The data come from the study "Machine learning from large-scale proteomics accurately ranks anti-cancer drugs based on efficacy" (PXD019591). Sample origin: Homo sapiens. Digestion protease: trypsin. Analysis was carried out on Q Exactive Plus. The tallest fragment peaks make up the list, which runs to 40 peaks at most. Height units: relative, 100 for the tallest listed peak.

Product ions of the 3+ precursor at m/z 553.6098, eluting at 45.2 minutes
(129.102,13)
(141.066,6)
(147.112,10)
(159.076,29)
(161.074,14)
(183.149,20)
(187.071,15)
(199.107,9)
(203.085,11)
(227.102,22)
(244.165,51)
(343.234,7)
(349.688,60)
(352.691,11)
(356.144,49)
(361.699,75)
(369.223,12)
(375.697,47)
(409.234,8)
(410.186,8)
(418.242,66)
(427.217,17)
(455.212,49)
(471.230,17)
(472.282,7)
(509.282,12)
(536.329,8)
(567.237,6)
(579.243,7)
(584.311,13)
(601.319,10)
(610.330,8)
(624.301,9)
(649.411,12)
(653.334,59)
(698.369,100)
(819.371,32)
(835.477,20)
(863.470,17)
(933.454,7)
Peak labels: 698.37 [y6+], 349.69 [y6++], 653.33 [b6-H3PO4+], 244.17 [y2+], 455.21 [internal-PEEV], 356.14 [internal-PEE], 375.70 [b7-H3PO4++], 159.08 [a2+], 227.10 [internal-PE], 471.23 [b4+], 863.47 [b8-H3PO4+], 187.07 [b2+], 584.31 [b5+], 129.10 [y1-H2O+], 147.11 [y1+], 601.32 [y5+], 199.11 [internal-PE-CO], 343.23 [y3+]
Best hit: DAQRLS[+79.9663]PIPEEVPK, 99%
Elemental formula: C69H116N19O26P
Calculated monoisotopic mass: 1657.8077 Da
Precursor mass error: -0.0 ppm
Matched intensity: 61%
Protein: Remodeling and spacing factor 1 (RSF1, Q96T23)
Protein positions: 599-612
Organism: Homo sapiens
Observed mass: 1657.808 Da